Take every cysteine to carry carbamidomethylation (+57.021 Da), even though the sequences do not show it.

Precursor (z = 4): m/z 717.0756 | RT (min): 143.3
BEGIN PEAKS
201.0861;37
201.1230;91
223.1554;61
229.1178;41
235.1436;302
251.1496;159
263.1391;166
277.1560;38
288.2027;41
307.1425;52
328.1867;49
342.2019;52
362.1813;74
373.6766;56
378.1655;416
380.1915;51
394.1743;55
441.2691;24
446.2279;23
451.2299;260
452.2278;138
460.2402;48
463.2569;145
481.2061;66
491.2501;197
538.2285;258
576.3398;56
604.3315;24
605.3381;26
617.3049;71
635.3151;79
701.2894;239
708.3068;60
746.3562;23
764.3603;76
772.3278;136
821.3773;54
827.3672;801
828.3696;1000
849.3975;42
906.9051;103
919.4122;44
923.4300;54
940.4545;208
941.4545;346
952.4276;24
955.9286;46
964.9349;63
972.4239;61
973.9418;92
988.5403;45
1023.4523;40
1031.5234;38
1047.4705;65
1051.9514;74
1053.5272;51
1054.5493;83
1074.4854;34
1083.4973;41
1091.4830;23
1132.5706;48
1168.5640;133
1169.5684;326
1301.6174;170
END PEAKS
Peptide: HLEAPSEGTMDCVHPLTAFAYGSSCK
Estimated probability: 0.99
Mods: only the fixed ones
Chemical formula: C122H185N33O41S3
Calculated mass: 2864.2568 Da
Error: +5.8 ppm
Protein's organism: Homo sapiens
Neutral mass: 2864.273 Da
Peak identities:
a2+ 223.1554
b2+ 251.1496
y2+ 307.1425
b3-H2O+ 362.1813
b7-H2O++ 373.6766
b3+ 380.1915
y3+ 394.1743
b4+ 451.2299
y4+ 481.2061
y5+ 538.2285
b6-H2O+ 617.3049
b6+ 635.3151
y6+ 701.2894
b7+ 764.3603
y7+ 772.3278
b8+ 821.3773
y15++ 849.3975
y16++ 906.9051
b18-H2O++ 964.9349
y17++ 972.4239
b18++ 973.9418
b19++ 1047.4705
y10+ 1091.4830
y12+ 1301.6174
Apparently also in the isolation window: YVDILPYDYNR, 2+, precursor 715.85. Ions: b2+ 263.1391, b3+ 378.1655, y3+ 452.2278, b4+ 491.2501, b5+ 604.3315, y6+ 827.3672, y7+ 940.4545, y9+ 1168.5640

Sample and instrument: The specimen is from Homo sapiens. Fragmentation used: HCD.